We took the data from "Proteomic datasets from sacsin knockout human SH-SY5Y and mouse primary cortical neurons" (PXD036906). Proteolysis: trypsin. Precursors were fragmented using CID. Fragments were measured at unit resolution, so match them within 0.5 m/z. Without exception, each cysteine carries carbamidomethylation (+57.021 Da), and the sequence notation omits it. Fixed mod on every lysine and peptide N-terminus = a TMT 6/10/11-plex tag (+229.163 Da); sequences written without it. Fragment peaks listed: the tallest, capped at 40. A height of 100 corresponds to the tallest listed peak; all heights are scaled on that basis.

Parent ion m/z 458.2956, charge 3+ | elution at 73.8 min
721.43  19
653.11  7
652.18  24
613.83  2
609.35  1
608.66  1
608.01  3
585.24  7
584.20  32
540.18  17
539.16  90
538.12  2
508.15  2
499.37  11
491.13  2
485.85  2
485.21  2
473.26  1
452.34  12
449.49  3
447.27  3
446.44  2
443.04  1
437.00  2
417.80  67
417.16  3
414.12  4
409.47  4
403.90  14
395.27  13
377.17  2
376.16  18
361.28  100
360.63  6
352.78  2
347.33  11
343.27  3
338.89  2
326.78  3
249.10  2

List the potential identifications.
LLQHLYK
Estimated probability: 99%

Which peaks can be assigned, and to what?
y3(2+) (326.78), b1 (343.27), b4(2+) (361.28), y1 (376.16), y1+i (377.17), y4(2+) (395.27), b5(2+) (417.80), precursor-H2O(3+) (452.34), b6(2+) (499.37), y2 (539.16), y2+i (540.18), b3 (584.20), b3+i (585.24), y3 (652.18), y3+i (653.11), b4 (721.43)